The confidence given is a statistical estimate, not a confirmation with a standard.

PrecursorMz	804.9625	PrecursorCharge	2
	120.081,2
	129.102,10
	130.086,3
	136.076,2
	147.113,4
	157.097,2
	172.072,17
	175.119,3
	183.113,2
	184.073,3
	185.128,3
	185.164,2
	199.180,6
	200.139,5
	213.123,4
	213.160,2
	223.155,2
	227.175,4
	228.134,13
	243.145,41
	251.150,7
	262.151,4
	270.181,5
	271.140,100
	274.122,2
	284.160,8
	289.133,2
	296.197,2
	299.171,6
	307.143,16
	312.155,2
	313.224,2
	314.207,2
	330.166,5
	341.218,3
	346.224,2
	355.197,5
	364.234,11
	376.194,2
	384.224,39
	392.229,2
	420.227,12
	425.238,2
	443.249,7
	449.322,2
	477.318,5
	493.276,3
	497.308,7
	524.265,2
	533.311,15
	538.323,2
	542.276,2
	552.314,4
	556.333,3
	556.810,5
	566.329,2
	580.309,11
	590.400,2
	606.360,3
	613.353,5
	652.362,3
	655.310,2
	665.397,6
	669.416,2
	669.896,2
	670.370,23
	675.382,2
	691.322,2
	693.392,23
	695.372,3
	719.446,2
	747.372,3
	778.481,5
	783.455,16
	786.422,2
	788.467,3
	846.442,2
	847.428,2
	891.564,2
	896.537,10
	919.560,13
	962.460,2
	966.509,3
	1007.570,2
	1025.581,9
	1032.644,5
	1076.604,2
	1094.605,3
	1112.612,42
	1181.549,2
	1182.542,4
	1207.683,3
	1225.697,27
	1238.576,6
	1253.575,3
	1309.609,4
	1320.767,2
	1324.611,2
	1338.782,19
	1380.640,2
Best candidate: [Carbamyl]-AGVLLSEILHLLC[Carbamidomethyl]K
Confidence: 99%
Mods: carbamylation on the N-terminus and carbamidomethylation on C13
Calculated monoisotopic mass: 1607.9069 Da
Backbone bonds with an ion: 12 of 13
Source protein: Eukaryotic translation initiation factor 4 gamma 3 (EIF4G3, O43432)
Residues: 1352-1365
Stretches of unproven order: A1-G2
Annotated peaks: 147.11 [y(1)], 307.14 [y(2)], 420.23 [y(3)], 533.31 [y(4)], 670.37 [y(5)], 783.46 [y(6)], 896.54 [y(7)], 1025.58 [y(8)], 1112.61 [y(9)], 556.81 [y(9)++], 1225.70 [y(10)], 613.35 [y(10)++], 1338.78 [y(11)], 669.90 [y(11)++], 172.07 [b(2)], 271.14 [b(3)], 384.22 [b(4)], 497.31 [b(5)], 1076.60 [b(10)], 129.10 [y(1)-H2O], 130.09 [y(1)-NH3], 289.13 [y(2)-H2O], 1007.57 [y(8)-H2O], 1094.61 [y(9)-H2O], 1207.68 [y(10)-H2O], 1320.77 [y(11)-H2O], 566.33 [b(6)-H2O], 695.37 [b(7)-H2O], 243.15 [a(3)], 157.10 [int GV], 185.16 [int VL-CO], 199.18 [int LL-CO], 213.16 [int VL], 223.16 [int LH-CO], 227.18 [int LL], 251.15 [int LH], 270.18 [int GVL], 274.12 [int LC[Carbamidomethyl]], 296.20 [int LLS-H2O], 312.16 [int LSE-H2O], 314.21 [int LLS], 330.17 [int LSE], 364.23 [int ILH], 443.25 [int LLSE], 477.32 [int ILHL], 493.28 [int EILH], 524.27 [int HLLC[Carbamidomethyl]]

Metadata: Origin (species): Homo sapiens. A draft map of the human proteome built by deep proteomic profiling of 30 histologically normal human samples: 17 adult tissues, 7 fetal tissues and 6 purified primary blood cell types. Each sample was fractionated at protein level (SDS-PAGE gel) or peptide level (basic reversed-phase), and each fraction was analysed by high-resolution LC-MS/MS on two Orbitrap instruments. Sample conditions: clinical group: histologically normal; time: adult; material: natural killer cells; extract: basic reversed-phase peptide fractionation; method: basic reversed-phase fractionation, LTQ Orbitrap Elite; fraction: 19. The protease here was trypsin. Note that fragmentation was by HCD.